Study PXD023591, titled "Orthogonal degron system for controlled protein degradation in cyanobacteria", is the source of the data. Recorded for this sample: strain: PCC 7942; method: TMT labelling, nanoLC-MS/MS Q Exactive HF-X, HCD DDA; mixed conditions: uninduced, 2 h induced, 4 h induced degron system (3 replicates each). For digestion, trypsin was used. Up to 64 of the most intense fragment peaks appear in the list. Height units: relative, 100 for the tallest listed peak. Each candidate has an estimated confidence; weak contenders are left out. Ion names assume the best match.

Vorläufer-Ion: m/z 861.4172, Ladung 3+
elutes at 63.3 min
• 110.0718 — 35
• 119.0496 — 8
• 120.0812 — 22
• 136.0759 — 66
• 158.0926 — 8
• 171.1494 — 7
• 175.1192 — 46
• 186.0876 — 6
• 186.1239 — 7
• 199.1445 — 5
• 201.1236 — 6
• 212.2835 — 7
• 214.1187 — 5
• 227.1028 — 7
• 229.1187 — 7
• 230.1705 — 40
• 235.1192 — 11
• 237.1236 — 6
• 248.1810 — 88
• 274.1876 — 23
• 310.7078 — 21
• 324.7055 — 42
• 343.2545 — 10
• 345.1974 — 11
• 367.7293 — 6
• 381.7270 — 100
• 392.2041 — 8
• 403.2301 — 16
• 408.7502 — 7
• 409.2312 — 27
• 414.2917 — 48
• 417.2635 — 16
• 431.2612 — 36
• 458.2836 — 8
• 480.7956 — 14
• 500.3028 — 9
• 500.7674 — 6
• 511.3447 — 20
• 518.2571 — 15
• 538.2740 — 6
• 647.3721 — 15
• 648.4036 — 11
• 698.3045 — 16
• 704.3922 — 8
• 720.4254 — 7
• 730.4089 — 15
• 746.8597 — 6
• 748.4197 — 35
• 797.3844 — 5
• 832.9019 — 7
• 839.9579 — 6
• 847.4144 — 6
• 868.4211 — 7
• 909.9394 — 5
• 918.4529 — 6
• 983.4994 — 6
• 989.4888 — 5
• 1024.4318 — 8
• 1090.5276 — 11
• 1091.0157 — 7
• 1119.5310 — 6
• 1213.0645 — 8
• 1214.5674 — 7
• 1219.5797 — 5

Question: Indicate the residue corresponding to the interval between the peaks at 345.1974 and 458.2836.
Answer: The peaks are 113.0862 apart, matching leucine or isoleucine (L/I) with residue mass 113.0841.

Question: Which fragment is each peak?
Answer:
  175.1192 y1
  274.1876 y2
  403.2301 y3
  518.2571 y4
  847.4144 y7
  918.4529 y8
  989.4888 y9
  1219.5797 y11
  1119.5310 y20 2+
  345.1974 b1
  458.2836 b2
  500.7674 b7 2+
  746.8597 b11 2+
  797.3844 b12 2+
  832.9019 b13 2+
  868.4211 b14 2+
  158.0926 y1-NH3
  983.4994 b7-NH3
  909.9394 b15-H2O 2+
  120.0812 imm F
  230.1705 cleaved tag

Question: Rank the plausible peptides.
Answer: [TMT6plex]-DIAAERDFSEETAATIDDEVR 99%

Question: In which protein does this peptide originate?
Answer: ATP-dependent zinc metalloprotease FtsH (ftsH, Q31RJ0), residues 539 to 559.

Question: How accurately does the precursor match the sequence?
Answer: theoretical_mz=861.4188; error=-1.9 ppm.